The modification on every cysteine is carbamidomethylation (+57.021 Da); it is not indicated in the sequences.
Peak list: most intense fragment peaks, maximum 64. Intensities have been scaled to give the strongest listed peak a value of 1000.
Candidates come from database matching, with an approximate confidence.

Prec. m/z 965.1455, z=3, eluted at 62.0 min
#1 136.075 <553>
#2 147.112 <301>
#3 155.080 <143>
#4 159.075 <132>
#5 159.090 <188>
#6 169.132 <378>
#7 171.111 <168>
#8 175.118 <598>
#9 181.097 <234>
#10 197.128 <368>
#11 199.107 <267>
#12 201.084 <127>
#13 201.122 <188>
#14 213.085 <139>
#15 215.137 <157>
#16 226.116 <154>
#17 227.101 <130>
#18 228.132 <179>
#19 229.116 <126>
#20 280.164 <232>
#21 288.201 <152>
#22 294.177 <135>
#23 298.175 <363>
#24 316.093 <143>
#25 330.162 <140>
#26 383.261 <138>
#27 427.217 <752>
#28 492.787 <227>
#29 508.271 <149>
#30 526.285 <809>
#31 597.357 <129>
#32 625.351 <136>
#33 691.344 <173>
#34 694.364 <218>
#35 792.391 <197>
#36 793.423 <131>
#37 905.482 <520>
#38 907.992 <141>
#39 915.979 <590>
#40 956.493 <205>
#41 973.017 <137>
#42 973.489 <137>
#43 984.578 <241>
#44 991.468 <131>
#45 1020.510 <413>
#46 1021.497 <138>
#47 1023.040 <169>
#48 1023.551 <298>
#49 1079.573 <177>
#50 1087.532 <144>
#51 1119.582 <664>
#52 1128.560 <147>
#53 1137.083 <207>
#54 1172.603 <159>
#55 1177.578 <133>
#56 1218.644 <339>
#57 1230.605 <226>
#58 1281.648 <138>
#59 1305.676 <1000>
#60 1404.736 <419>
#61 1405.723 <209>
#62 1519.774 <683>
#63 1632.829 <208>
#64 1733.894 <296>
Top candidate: EGM(ox)TDADLTEVINKNFDLRPGCIIR
Estimated confidence: highly likely
Alternative assignments: none
Mods: oxidation on M3
Elemental formula: C122H201N35O42S2
Calculated monoisotopic mass: 2892.4110 Da
Explained intensity: 15%
Species: Phaeodactylum tricornutum
Observed mass: 2892.415 Da
Assignments:
ion	m/z
a2	159.08
y1	175.12
y2	288.20
b3-H2O	316.09
y8++	492.79
y13-NH3++	793.42
y15++	907.99
y8	984.58
y17++	1023.04
y18++	1079.57
y19-NH3++	1128.56
y19++	1137.08
y20++	1172.60

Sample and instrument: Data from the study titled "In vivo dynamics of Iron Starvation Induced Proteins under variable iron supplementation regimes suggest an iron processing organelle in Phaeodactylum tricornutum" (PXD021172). The sample was sourced from Phaeodactylum tricornutum. Sample details: material: cells. Digest: trypsin. Note that the instrument was Q Exactive Plus.